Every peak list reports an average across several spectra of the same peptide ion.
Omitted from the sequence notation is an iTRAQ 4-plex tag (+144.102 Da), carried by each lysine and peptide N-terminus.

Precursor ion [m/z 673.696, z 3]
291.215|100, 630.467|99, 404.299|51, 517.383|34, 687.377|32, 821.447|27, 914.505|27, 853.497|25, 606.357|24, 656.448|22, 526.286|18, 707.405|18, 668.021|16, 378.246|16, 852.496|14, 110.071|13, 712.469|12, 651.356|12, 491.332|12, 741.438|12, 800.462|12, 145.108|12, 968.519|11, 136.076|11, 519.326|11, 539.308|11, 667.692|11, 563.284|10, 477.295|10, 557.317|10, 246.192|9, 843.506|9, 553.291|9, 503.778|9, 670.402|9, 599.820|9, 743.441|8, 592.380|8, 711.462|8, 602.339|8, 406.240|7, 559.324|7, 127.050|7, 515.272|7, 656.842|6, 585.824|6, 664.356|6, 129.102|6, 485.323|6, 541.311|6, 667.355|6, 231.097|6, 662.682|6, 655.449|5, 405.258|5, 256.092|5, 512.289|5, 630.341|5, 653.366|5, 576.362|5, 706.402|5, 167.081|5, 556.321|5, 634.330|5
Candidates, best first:
1) LLNSDLNHFNTSLDK (confidence 0.99)
Chemical formula: C83[13C]6H143N23[15N]2O28 | Cleavages seen: 11 of 14 | Order not fixed by the main ion series: L1-N3, S4-D5
Ions assigned:
291.215|100 = y(1)+, 630.467|99 = ?, 404.299|51 = ?, 517.383|34 = ?, 687.377|32 = b(5)+, 821.447|27 = y(6)+, 914.505|27 = b(7)+, 853.497|25 = ?, 606.357|24 = y(4)+, 656.448|22 = ?, 526.286|18 = b(8)++, 707.405|18 = y(5)+, 668.021|16 = precursor-NH3+++, 378.246|16 = ?, 852.496|14 = ?, 110.071|13 = H immonium, 712.469|12 = ?, 651.356|12 = ?, 491.332|12 = ?, 741.438|12 = ?, 800.462|12 = b(6)+, 145.108|12 = cleaved tag, 968.519|11 = y(7)+, 136.076|11 = ?, 519.326|11 = y(3)+, 539.308|11 = ?, 667.692|11 = precursor-H2O+++, 563.284|10 = ?, 477.295|10 = ?, 557.317|10 = ?, 246.192|9 = ?, 843.506|9 = ?, 553.291|9 = y(8)++, 503.778|9 = ?, 670.402|9 = ?, 599.820|9 = b(9)++, 743.441|8 = ?, 592.380|8 = ?, 711.462|8 = ?, 602.339|8 = ?, 406.240|7 = y(2)+, 559.324|7 = ?, 127.050|7 = ?, 515.272|7 = ?, 656.842|6 = b(10)++, 585.824|6 = ?, 664.356|6 = ?, 129.102|6 = ?, 485.323|6 = b(3)+, 541.311|6 = ?, 667.355|6 = ?, 231.097|6 = ?, 662.682|6 = ?, 655.449|5 = ?, 405.258|5 = ?, 256.092|5 = ?, 512.289|5 = ?, 630.341|5 = ?, 653.366|5 = ?, 576.362|5 = ?, 706.402|5 = ?, 167.081|5 = ?, 556.321|5 = ?, 634.330|5 = ?

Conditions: The sample analysed here came from Plasmodium falciparum. Fragmentation = HCD.